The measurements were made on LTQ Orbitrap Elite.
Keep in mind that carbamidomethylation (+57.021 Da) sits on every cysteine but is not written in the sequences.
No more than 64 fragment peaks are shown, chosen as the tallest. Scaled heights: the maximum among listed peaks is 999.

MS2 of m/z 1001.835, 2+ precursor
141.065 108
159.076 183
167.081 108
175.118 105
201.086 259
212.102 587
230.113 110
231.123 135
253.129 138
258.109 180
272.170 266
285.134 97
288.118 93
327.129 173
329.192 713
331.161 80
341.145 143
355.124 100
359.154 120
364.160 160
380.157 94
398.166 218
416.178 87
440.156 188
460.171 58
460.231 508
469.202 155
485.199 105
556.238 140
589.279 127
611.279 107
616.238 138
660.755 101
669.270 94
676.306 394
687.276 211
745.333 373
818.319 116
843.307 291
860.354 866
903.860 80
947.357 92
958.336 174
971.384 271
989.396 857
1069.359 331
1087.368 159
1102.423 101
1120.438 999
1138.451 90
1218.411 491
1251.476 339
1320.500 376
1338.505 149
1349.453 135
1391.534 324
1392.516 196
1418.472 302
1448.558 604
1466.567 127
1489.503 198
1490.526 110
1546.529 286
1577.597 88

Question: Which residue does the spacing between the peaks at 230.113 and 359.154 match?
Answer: Between the peaks lies a gap of 129.041, matching glutamate (E), for which the residue mass is 129.043.

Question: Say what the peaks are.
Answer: 141.065 [b2-H2O] | 159.076 [b2] | 175.118 [y1] | 201.086 [int AE] | 212.102 [b3-H2O] | 230.113 [b3] | 258.109 [int AEG] | 272.170 [y2] | 288.118 [int SAE] | 329.192 [y3] | 331.161 [a4] | 341.145 [b4-H2O] | 359.154 [b4] | 398.166 [b5-H2O] | 416.178 [b5] | 460.231 [y4] | 469.202 [b6-H2O] | 556.238 [b7-H3PO4] | 589.279 [y5] | 676.306 [y6] | 687.276 [b8-H3PO4] | 745.333 [y7-H3PO4] | 818.319 [b9-H3PO4] | 843.307 [y7] | 860.354 [y8-H3PO4] | 947.357 [b10-H3PO4] | 958.336 [y8] | 989.396 [y9-H3PO4] | 1069.359 [y9-H2O] | 1087.368 [y9] | 1120.438 [y10-H3PO4] | 1218.411 [y10] | 1251.476 [y11-H3PO4] | 1349.453 [y11] | 1418.472 [y12-H3PO4] | 1489.503 [y13-H3PO4] | 1490.526 [y13-H3PO4 iso1] | 1546.529 [y14-H3PO4]

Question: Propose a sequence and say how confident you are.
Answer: ASAEGAS(+79.97)MMEDS(+79.97)SEMGPR
Certainty: 85%
Alternative assignments: ASAEGAS(+79.97)MMEDSS(+79.97)EMGPR 10%
The doubt is over which residue is modified.

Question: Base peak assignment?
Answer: m/z 1120.438 is labelled y10-H3PO4, which refers to the last 10 residues (MEDSSEMGPR), charge 1+ after loss of phosphoric acid.

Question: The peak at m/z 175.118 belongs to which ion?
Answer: m/z 175.118 is identified as y1, representing the last residue (R), charge 1+.